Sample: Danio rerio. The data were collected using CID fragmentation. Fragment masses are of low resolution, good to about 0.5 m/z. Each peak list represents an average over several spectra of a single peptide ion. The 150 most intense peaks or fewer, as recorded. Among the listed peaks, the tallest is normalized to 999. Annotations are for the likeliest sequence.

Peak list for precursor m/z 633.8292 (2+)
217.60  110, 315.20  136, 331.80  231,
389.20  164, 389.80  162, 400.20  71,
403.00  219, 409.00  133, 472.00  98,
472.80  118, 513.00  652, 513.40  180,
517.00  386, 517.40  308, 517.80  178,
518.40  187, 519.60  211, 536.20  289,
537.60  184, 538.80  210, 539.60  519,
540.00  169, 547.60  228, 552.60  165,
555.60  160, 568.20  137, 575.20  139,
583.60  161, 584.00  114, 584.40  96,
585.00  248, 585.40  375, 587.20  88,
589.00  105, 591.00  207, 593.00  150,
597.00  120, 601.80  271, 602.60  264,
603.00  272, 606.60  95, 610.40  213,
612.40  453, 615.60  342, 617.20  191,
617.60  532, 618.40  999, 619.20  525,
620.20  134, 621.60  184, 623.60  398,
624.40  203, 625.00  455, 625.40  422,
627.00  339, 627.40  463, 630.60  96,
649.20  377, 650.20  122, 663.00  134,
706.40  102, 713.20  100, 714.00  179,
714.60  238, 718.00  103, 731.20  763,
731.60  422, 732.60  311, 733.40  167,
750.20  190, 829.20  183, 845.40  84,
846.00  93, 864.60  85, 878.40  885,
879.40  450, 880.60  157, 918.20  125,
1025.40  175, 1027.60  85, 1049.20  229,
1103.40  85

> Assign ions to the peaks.
403.00 -> y4, 517.00 -> y5 +N, 618.40 -> y6 +T, 731.20 -> y7 +I, 878.40 -> y8 +F, 1025.40 -> y9 +M(+15.99), 513.40 -> y9++, 389.20 -> b4, 536.20 -> b5 +F, 649.20 -> b6 +I, 750.20 -> b7 +T, 1103.40 -> b11-NH3, 625.00 -> precursor-H2O++, 650.20 -> b6 iso1, 879.40 -> y8 iso1

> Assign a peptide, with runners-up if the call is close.
AGLM(+15.99)FITNANAK [99%]